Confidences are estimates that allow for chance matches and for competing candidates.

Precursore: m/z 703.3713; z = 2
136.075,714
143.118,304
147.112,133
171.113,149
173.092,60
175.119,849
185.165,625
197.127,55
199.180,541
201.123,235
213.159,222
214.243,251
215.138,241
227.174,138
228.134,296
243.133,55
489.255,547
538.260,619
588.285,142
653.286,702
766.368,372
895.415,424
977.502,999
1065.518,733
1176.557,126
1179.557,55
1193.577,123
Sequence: IVQGLEIDEFSR (firm)
Calculated mass: 1404.7249 Da
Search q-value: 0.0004
Residues whose order the peaks leave open: I1-V2, G4-L5, E9-S11
Identified fragments: 175.119 = y1+; 538.260 = y4+; 653.286 = y5+; 766.368 = y6+; 895.415 = y7+; 1065.518 = y9+; 1193.577 = y10+; 213.159 = b2+; 1176.557 = y10-NH3+; 588.285 = y10-H2O++; 185.165 = a2+; 143.118 = int GL-CO; 171.113 = int GL; 215.138 = int LE-CO; 228.134 = int VQ; 243.133 = int LE

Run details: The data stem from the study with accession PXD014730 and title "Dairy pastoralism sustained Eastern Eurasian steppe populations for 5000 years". Digestion enzyme: trypsin. The data come from Q Exactive.